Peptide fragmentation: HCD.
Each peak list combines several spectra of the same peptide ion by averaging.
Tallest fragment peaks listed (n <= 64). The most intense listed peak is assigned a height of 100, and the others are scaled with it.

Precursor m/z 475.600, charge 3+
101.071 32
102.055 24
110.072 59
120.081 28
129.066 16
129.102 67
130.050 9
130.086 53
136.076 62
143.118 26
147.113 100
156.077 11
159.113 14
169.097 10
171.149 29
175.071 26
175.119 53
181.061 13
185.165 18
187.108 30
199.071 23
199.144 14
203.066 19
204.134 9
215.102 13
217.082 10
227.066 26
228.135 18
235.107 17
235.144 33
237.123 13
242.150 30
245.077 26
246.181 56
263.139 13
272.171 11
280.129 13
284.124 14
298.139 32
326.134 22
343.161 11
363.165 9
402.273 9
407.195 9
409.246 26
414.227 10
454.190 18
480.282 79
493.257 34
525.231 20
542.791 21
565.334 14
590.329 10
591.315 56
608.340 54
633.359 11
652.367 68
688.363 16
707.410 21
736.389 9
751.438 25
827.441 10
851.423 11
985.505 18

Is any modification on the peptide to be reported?
No modification to report.

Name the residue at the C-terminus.
Lysine (K).

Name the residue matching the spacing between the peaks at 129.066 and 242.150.
The distance between the peaks is 113.084, which fits the residue mass of leucine or isoleucine (L/I), 113.084.

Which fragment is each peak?
y1 (147.113), y6 (633.359), y8 (827.441), y8^2 (414.227), y10 (985.505), y10^2 (493.257), y11^2 (542.791), b2 (129.066), b3 (242.150), y1-H2O (129.102), y1-NH3 (130.086), a2 (101.071), Imm-H (110.072)

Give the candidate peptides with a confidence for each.
  AGIVVSAGHSNATLK | firm, 99%

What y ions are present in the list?
y1, y6, y8, y10 and y11.

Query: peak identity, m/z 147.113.
The m/z 147.113 peak is y1, meaning the last residue (K), charge 1+.